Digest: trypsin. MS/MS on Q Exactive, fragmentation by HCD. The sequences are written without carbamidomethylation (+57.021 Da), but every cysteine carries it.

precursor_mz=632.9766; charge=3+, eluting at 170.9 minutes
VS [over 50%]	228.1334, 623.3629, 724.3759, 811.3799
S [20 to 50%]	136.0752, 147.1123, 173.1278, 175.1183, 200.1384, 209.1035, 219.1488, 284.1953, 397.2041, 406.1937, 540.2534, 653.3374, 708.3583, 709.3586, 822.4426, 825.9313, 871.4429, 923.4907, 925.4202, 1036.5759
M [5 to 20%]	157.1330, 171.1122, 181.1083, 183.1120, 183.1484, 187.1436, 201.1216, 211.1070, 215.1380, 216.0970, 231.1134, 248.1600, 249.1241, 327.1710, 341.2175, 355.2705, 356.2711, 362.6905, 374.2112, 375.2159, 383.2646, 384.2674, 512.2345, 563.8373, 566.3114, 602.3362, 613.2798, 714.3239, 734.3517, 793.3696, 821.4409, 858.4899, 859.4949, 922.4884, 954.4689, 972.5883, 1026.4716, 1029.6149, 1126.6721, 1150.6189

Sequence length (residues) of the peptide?
It contains 17 residues.

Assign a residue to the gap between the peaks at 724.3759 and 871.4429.
Here the gap is 147.0670, a match for phenylalanine (F) with its residue mass of 147.0684.

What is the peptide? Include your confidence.
HAPSFLAFTNPTTN(+0.98)SYK
Conf.: confident

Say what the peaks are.
y(1) +K = 147.1123, y(3) +SY = 397.2041, y(4) +N(+0.98) = 512.2345, y(5) +T = 613.2798, y(6) +T = 714.3239, y(7) +P = 811.3799, y(7)^2+ = 406.1937, y(8) +N = 925.4202, y(9) +T = 1026.4716, b(2) +HA = 209.1035, b(5) +PSF = 540.2534, b(6) +L = 653.3374, b(6)^2+ = 327.1710, b(7) +A = 724.3759, b(7)^2+ = 362.6905, b(8) +F = 871.4429, y(7)-18 = 793.3696, b(9)-18 = 954.4689, a(2) = 181.1083, imm. Y = 136.0752